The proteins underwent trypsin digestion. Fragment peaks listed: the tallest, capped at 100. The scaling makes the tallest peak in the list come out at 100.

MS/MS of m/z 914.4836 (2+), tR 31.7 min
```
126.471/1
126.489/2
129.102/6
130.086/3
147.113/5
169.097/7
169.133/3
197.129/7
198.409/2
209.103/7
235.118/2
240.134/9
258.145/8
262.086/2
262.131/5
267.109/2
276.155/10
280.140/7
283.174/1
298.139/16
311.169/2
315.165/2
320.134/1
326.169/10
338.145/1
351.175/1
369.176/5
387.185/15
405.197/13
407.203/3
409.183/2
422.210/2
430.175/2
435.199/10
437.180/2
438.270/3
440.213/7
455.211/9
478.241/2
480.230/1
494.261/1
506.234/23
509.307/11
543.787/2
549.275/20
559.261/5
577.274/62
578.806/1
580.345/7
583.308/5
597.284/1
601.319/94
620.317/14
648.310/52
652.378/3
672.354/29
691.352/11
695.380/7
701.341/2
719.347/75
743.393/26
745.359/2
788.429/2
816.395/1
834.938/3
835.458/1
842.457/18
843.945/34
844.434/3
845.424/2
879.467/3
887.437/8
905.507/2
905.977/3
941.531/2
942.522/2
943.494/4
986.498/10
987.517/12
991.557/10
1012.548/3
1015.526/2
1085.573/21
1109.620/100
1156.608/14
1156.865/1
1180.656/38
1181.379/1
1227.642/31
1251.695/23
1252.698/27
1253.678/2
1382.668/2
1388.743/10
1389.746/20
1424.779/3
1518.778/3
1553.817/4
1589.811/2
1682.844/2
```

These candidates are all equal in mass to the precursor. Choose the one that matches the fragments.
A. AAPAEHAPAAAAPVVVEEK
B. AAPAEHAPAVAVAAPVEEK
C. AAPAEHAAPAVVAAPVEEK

(C)
Matched ions (b and y): 16 for A, 23 for B and 25 for C.

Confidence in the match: 99%
Ions assigned: y1 +K at 147.113, y2 +E at 276.155, y3 +E at 405.197, y5 +PV at 601.319, y6 +A at 672.354, y7 +A at 743.393, y8 +V at 842.457, y9 +V at 941.531, y11 +PA at 1109.620, y12 +A at 1180.656, y13 +A at 1251.695, y14 +H at 1388.743, b3 +AAP at 240.134, b4 +A at 311.169, b5 +E at 440.213, b6 +H at 577.274, b7 +A at 648.310, b8 +A at 719.347, b9 +P at 816.395, b10 +A at 887.437, b11 +V at 986.498, b12 +V at 1085.573, b13 +A at 1156.608, b13 2+ at 578.806, b14 +A at 1227.642, y1-H2O at 129.102, y1-NH3 at 130.086, y2-H2O at 258.145, y3-H2O at 387.185, y5-H2O at 583.308, y17-NH3 2+ at 834.938, b6-H2O at 559.261, b8-H2O at 701.341, a4 at 283.174, a6 at 549.275, a7 at 620.317, a8 at 691.352, p-NH3 2+ at 905.977, internal AP at 169.097, internal PV-CO at 169.133, internal PV at 197.129, internal HA at 209.103, internal EH at 267.109, internal HAA at 280.140, internal PAE at 298.139, internal AEH-H2O at 320.134, internal PVE at 326.169, internal AEH at 338.145, internal APAE at 369.176, internal AEHA at 409.183, internal PAEH at 435.199, internal PAVVA at 438.270, internal PVEE at 455.211, internal PAEHA at 506.234, internal PAVVAA at 509.307, y13 iso1 at 1252.698